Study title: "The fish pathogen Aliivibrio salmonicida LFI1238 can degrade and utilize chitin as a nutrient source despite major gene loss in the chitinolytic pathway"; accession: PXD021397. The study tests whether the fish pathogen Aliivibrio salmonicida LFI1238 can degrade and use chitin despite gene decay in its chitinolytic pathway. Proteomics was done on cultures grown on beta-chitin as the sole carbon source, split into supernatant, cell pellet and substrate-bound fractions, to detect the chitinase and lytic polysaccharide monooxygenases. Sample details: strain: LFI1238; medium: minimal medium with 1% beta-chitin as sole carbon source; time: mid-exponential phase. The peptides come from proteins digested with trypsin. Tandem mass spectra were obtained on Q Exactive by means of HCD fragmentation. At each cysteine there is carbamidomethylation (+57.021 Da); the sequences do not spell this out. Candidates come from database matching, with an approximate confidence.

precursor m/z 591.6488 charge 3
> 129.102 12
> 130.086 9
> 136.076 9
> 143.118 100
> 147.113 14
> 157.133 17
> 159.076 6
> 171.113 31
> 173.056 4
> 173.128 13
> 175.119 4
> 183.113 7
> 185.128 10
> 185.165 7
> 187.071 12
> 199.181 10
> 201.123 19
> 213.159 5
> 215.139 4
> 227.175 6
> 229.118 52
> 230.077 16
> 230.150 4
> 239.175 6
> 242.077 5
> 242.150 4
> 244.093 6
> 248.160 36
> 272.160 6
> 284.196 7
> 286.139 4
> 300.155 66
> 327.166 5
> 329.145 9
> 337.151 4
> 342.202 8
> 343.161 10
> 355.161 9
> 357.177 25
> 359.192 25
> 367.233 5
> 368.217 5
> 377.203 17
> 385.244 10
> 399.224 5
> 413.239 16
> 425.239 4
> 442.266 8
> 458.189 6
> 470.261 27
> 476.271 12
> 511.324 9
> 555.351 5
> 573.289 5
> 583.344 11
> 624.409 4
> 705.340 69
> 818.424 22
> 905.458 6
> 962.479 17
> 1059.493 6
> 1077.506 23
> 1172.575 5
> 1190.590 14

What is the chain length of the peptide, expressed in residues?
It has 17 residues.

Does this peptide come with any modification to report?
No, there is none to report.

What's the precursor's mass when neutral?
M = (m/z − 1.00728) × 3 = 1771.925 Da.

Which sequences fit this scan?
GIIDAILDGSIDNVETK
Chance of being right: 99%
Alternatives: n/a

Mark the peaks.
129.102 y1-H2O, 130.086 y1-NH3, 143.118 a2, 147.113 y1, 157.133 internal-AI-CO, 159.076 internal-DA-CO, 171.113 b2, 173.056 internal-DG, 173.128 internal-SI-CO, 183.113 internal-SI-H2O, 185.128 internal-AI, 187.071 internal-DA, 199.181 internal-II-CO, 201.123 internal-SI, 227.175 internal-II, 229.118 internal-ID, 230.077 internal-DN, 230.150 y2-H2O, 248.160 y2, 284.196 b3, 286.139 internal-LDG, 300.155 internal-IDA, 329.145 internal-DNV, 342.202 internal-IID, 343.161 internal-IDN, 359.192 y3-H2O, 377.203 y3, 399.224 b4, 413.239 internal-IIDA, 442.266 a5, 458.189 internal-DNVE, 470.261 b5, 476.271 y4, 555.351 a6, 573.289 y5-NH3, 583.344 b6, 705.340 y6, 818.424 y7, 905.458 y8, 962.479 y9, 1059.493 y10-H2O, 1077.506 y10, 1172.575 y11-H2O, 1190.590 y11

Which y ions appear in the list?
y1, y2, y3, y4, y6, y7, y8, y9, y10 and y11.